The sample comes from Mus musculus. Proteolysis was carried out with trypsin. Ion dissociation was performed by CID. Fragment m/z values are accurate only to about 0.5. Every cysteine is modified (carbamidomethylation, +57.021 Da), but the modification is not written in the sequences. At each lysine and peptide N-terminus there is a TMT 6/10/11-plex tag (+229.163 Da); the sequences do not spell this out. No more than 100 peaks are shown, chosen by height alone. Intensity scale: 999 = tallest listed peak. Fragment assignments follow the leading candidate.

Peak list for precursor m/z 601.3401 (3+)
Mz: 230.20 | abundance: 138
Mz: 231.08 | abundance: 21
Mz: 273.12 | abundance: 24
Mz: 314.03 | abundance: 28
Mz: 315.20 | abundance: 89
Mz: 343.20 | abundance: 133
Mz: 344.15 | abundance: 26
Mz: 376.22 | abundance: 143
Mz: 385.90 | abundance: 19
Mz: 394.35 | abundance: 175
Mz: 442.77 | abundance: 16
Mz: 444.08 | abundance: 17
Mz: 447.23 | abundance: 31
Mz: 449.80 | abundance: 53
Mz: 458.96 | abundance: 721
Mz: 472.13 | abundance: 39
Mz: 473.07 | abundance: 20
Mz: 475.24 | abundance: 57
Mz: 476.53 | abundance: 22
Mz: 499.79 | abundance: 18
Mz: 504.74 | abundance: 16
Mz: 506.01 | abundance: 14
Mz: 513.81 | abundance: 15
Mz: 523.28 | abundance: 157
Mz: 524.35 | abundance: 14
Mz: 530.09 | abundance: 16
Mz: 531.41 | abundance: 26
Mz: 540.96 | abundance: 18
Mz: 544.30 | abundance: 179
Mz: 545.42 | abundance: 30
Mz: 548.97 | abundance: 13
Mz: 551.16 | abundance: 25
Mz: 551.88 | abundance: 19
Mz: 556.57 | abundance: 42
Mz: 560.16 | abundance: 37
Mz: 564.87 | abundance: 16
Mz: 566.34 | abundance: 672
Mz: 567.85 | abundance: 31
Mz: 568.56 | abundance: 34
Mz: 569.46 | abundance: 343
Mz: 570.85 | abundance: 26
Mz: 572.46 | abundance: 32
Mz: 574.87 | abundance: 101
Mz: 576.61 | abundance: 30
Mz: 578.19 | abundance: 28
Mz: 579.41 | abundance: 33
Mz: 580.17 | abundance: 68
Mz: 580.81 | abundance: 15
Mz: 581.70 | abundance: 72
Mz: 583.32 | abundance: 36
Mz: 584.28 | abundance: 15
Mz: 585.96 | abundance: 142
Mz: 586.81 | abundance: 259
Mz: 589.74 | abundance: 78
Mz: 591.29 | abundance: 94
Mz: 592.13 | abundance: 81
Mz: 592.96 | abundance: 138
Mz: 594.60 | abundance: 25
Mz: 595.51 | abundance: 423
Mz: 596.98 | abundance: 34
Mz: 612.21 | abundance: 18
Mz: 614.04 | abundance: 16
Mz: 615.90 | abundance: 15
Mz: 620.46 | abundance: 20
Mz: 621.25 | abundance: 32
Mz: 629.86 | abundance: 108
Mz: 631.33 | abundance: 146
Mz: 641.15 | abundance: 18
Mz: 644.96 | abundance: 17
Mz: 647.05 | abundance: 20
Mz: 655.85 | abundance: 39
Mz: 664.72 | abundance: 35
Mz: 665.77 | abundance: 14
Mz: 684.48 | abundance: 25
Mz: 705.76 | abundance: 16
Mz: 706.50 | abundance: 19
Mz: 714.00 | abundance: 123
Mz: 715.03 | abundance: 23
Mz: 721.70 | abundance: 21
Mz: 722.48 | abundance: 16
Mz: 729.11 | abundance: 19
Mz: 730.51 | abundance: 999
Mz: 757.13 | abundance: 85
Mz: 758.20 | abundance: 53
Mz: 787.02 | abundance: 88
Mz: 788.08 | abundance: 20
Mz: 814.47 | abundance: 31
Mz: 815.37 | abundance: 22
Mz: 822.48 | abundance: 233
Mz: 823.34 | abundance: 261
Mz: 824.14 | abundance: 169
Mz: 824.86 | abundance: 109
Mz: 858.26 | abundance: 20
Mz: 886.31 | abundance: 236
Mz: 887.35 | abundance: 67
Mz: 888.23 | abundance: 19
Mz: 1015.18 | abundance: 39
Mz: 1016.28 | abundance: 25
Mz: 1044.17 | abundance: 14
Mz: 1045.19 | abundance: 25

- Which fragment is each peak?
  * 376.22 = y1 +K
* 447.23 = y2 +A
* 544.30 = y3 +P
* 631.33 = y4 +S
* 394.35 = y5^2+ +R
* 458.96 = y6^2+ +E
* 730.51 = y11^2+
* 343.20 = b1 +L
* 886.31 = b6
* 629.86 = b9^2+ +ERS
* 714.00 = b11^2+ +PA
* 315.20 = a1
* 523.28 = y7^2+ or b3-18
* 595.51 = p-18^3+
* 545.42 = y3 iso1
* 887.35 = b6 iso1

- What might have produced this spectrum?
  1. LPTSEEERSPAK | 99%

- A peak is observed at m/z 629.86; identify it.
  m/z 629.86 is assigned as b9^2+, that is, the first 9 residues (LPTSEEERS), charge 2+.

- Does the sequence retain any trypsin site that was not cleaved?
  1 left uncut: after R8.

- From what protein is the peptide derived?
  TP53-binding protein 1 (Tp53bp1, P70399), residues 1667 to 1678 (shared; other genes: 1).

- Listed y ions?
  y1, y2, y3, y4, y5, y6 and y11.